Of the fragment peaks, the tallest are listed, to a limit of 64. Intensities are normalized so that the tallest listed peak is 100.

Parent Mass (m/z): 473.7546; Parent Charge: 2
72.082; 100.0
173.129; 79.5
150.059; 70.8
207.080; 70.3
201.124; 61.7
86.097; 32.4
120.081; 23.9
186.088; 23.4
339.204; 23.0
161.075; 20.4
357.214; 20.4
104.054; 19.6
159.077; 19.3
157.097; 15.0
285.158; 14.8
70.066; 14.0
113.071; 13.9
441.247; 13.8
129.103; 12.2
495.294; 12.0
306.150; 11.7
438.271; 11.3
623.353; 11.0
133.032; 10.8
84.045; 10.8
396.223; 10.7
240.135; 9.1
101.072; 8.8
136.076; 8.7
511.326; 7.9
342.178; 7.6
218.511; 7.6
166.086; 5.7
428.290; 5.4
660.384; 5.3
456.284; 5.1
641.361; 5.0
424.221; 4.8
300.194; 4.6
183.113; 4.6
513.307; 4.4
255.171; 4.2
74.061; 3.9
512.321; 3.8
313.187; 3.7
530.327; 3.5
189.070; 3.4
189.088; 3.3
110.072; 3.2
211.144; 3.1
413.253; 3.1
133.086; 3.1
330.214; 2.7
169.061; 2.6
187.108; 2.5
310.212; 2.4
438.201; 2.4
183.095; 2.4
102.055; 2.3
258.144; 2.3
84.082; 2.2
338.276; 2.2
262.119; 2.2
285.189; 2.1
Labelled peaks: y1 +M 150.059 | y2 +G 207.080 | y3 +V 306.150 | b2 +TV 201.124 | b3 +V 300.194 | b4 +G 357.214 | b5 +V 456.284 | b6 +G 513.307 | b7 +Q 641.361 | y2-H2O 189.070 | b2-H2O 183.113 | b4-H2O 339.204 | b5-H2O 438.271 | b6-H2O 495.294 | b7-H2O 623.353 | a1 74.061 | a2 173.129 | a5 428.290 | internal VG-CO 129.103 | internal VG 157.097 | internal GQ 186.088 | internal VGQ 285.158 | internal VGVG 313.187 | internal GVGQ 342.178 | immonium V 72.082 | immonium Q-NH3 84.045 | immonium Q 101.072 | immonium M 104.054
Ranking:
- TVVGVGQVGM, probability 99%
Intensity explained: 70%; Cleavages seen: 8 of 9; Protein: L-lactate dehydrogenase B chain (LDHB, P07195); Organism: Homo sapiens; Measured neutral mass: 945.495 Da; Stretches of unproven order: T1-V2

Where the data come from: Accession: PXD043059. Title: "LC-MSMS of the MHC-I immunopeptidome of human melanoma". The sample under study is from Homo sapiens. Recorded for this sample: extract: MHC class I immunoprecipitated peptides. The peptides were not produced by a protease digestion step. The instrument used was orbitrap.